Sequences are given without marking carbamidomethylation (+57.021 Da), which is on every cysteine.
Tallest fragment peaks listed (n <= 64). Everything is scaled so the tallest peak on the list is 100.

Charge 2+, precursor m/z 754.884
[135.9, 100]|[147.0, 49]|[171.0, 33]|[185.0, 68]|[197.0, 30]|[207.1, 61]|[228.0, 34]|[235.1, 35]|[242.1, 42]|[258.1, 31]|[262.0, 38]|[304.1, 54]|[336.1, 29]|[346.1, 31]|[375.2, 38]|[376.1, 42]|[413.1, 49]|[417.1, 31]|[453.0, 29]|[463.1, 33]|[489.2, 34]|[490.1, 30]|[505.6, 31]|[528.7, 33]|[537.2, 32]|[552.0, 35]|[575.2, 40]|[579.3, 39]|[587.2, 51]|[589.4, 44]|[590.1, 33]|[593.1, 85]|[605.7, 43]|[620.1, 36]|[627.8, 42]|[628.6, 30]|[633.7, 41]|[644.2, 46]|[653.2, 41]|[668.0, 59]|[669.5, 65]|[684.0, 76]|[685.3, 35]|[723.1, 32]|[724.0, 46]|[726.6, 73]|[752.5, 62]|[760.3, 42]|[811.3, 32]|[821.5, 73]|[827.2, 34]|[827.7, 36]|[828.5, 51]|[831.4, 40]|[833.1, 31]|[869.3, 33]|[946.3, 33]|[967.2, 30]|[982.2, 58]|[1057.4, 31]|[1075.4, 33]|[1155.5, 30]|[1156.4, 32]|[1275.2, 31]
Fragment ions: 207.1: a2 | 235.1: b2 | 262.0: y2 | 304.1: b3-H2O | 375.2: y3 | 587.2: y5 | 831.4: y7 | 946.3: y8
Proposed peptides:
  SFSIQDEDVLISR: 99%
Chemical formula: C65H105N17O24
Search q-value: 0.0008
Protein's organism: Trichodesmium erythraeum

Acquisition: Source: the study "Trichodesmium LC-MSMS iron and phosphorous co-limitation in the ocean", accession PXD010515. Sample: Trichodesmium erythraeum IMS101. Conditions of this sample: strain: IMS101. Proteolysis: trypsin. Measured on Orbitrap Fusion. Low-resolution MS/MS; allow 0.5 m/z on fragment masses.